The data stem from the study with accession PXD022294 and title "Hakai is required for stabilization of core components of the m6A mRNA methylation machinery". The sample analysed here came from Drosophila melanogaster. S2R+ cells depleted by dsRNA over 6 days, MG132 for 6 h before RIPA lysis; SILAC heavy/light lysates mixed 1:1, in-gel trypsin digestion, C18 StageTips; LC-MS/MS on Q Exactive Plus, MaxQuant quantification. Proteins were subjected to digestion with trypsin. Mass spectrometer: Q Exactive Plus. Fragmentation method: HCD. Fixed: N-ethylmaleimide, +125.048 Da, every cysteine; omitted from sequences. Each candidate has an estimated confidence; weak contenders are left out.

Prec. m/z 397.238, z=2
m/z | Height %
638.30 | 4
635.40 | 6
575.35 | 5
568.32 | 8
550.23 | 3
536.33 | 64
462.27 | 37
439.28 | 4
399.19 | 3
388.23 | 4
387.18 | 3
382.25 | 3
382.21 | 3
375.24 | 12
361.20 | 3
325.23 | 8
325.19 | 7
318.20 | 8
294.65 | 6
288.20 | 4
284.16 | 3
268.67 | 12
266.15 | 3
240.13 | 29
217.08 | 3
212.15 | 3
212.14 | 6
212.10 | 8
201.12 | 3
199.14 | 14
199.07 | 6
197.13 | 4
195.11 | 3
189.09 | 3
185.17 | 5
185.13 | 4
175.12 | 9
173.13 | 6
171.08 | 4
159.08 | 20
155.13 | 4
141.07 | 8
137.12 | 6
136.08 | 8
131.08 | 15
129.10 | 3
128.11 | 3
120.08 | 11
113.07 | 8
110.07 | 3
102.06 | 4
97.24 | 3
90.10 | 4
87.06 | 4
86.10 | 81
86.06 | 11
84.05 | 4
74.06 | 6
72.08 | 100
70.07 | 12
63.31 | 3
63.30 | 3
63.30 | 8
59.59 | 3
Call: GTVPNLGK(+8), probability 0.99
Formula: C28[13C]6H60N8[15N]2O11
Calculated mass: 792.4585 Da
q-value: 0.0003
Neutral mass: 792.461 Da
Peak identities: 70.07 [imm P] | 72.08 [imm V] | 74.06 [imm T] | 86.10 [imm L/I] | 87.06 [imm N] | 131.08 [a2] | 137.12 [y1-H2O] | 141.07 [b2-H2O] | 155.13 [y1] | 159.08 [b2] | 173.13 [int(TV-CO)] | 197.13 [int(VP)] | 201.12 [int(TV)] | 212.10 [int(PN)] | 212.15 [y2] | 240.13 [b3-H2O] | 268.67 [y5²⁺] | 318.20 [y6²⁺] | 325.19 [int(PNL)] | 325.23 [y3] | 382.21 [int(PNLG)] | 388.23 [prec-H2O²⁺] | 439.28 [y4] | 536.33 [y5] | 635.40 [y6]